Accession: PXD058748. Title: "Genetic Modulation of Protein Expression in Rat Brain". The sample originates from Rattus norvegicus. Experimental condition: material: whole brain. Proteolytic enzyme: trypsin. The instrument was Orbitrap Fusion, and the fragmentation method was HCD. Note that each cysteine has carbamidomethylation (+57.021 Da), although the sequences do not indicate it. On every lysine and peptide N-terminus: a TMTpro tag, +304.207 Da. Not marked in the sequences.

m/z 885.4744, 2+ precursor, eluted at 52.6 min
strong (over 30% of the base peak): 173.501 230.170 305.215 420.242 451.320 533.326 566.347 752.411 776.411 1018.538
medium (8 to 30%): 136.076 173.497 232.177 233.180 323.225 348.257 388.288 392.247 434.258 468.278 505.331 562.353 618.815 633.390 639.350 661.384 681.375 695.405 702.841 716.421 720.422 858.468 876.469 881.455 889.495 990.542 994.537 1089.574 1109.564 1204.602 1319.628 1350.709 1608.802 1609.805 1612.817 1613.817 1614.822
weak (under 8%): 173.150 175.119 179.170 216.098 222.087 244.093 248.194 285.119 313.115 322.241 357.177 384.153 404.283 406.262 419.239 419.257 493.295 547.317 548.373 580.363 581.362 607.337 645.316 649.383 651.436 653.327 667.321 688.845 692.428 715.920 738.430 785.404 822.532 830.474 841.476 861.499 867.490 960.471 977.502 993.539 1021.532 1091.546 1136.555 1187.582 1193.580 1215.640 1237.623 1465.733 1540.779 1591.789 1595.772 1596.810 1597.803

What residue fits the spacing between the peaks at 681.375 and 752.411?
The observed gap, 71.036, agrees with the residue mass of alanine (A), 71.037.

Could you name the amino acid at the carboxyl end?
Lysine, written K.

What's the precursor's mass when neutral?
The calculation (m/z − 1.00728) × 2 returns 1768.934 Da.

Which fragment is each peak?
451.320  y1
566.347  y2
681.375  y3
752.411  y4
881.455  y5
994.537  y6
1109.564  y7
1237.623  y8
1350.709  y9
420.242  b1
533.326  b2
661.384  b3
776.411  b4
889.495  b5
1018.538  b6
1089.574  b7
1204.602  b8
1319.628  b9
1091.546  y7-H2O
1187.582  b8-NH3
392.247  a1
505.331  a2
633.390  a3
861.499  a5
990.542  a6
876.469  precursor-H2O^2
216.098  int(QD-CO)
244.093  int(QD)
357.177  int(LQD)
305.215  intact tag

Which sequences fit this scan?
DLQDLEADDK
Confidence: 99%

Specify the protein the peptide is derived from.
ubiquitinyl hydrolase 1 (Usp53, D3ZYY9), residues 752 to 761 (other genes whose proteins hold it: 1).